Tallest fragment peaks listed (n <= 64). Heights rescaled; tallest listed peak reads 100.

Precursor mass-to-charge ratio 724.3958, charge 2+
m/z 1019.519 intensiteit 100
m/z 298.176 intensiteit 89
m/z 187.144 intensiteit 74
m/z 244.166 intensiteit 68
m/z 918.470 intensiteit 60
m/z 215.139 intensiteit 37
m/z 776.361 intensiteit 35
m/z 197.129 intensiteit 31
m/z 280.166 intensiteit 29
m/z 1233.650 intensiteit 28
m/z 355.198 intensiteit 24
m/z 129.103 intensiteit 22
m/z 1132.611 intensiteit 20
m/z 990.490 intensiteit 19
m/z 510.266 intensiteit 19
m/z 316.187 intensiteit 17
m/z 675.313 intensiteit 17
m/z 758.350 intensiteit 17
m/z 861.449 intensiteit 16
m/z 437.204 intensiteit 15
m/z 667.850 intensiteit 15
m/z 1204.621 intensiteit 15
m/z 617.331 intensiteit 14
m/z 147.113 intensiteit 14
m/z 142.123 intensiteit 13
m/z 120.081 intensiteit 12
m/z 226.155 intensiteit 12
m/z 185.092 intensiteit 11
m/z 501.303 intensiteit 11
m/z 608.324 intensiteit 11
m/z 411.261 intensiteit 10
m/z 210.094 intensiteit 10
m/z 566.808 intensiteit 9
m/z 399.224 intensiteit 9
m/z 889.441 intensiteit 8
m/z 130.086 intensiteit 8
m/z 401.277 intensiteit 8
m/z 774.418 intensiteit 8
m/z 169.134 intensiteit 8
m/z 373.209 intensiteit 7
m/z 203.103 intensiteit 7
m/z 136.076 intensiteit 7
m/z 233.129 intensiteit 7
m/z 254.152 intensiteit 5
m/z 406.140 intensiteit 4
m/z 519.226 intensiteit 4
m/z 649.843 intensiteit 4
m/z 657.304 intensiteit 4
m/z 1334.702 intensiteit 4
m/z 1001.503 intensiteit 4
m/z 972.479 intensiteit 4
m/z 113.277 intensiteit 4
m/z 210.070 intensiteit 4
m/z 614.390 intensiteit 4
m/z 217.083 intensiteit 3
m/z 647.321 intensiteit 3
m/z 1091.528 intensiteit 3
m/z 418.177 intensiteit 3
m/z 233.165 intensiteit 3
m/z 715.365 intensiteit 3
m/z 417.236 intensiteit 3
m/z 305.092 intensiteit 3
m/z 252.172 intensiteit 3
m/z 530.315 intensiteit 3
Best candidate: ITTITGSC[+57.0215]IKEPK
Est. probability: 0.99
Not ruled out: none in contention
Precursor mass error: +1.3 ppm
Taxon: Clostridioides difficile
Measured neutral mass: 1446.777 Da
Order not fixed by the main ion series: none
Annotated peaks: y1-H2O (129.103) | y1-NH3 (130.086) | y1 (147.113) | internal TT-H2O (185.092) | a2 (187.144) | b2-H2O (197.129) | internal TT (203.103) | b2 (215.139) | y2-H2O (226.155) | y2 (244.166) | b3-H2O (298.176) | internal GSC[+57.0215] (305.092) | b3 (316.187) | y3-H2O (355.198) | y3 (373.209) | internal TGSC[+57.0215] (406.140) | b4-H2O (411.261) | internal TTIT (417.236) | internal GSC[+57.0215]I (418.177) | y4 (501.303) | y9++ (510.266) | b5 (530.315) | y10++ (566.808) | y11-H2O++ (608.324) | y5 (614.390) | y11++ (617.331) | y12++ (667.850) | y6 (774.418) | y7 (861.449) | y8 (918.470) | y9-H2O (1001.503) | y9 (1019.519) | y10 (1132.611) | b11 (1204.621) | y11 (1233.650) | y12 (1334.702)

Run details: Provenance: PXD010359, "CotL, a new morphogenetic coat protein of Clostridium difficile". The sample was taken from Clostridioides difficile 630. Recorded for this sample: strain: 630; material: spores; extract: total spore proteins, urea 8 M. The sample was digested using trypsin. Fragmentation by HCD; spectra measured on Q Exactive HF.